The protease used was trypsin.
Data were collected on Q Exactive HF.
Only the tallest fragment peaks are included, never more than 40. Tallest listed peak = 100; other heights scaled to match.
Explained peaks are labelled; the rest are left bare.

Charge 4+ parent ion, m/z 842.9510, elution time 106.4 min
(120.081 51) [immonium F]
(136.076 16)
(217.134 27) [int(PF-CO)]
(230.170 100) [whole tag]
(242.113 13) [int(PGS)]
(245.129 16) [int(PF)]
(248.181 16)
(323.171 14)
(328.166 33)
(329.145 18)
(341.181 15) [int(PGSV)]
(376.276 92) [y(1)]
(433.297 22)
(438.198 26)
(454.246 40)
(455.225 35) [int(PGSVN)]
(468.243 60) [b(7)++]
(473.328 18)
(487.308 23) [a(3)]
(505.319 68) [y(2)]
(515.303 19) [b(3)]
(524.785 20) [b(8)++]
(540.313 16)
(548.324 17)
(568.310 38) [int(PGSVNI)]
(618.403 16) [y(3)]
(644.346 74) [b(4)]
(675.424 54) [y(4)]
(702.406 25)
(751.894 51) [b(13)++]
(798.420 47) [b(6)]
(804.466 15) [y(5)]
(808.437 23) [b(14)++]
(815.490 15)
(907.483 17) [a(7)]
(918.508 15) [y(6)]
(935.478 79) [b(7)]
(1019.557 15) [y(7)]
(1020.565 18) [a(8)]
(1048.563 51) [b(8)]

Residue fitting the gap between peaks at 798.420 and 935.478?
The interval measures 137.058 and matches histidine (H), residue mass 137.059.

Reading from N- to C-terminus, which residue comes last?
Lysine, i.e. K.

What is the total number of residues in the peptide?
The peptide is 27 residues long.

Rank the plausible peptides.
[+229.1629]-DGIEPGHIPGSVNIPFTEFLTNEGLEK[+229.1629]
Match probability: 99%

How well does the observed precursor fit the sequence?
The m/z calculates to 842.9499, so the error is +1.3 ppm.

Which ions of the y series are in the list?
y1, y2, y3, y4, y5, y6 and y7.

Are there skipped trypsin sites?
None present.

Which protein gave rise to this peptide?
3-mercaptopyruvate sulfurtransferase (Mpst, Q99J99), residues 198 to 224.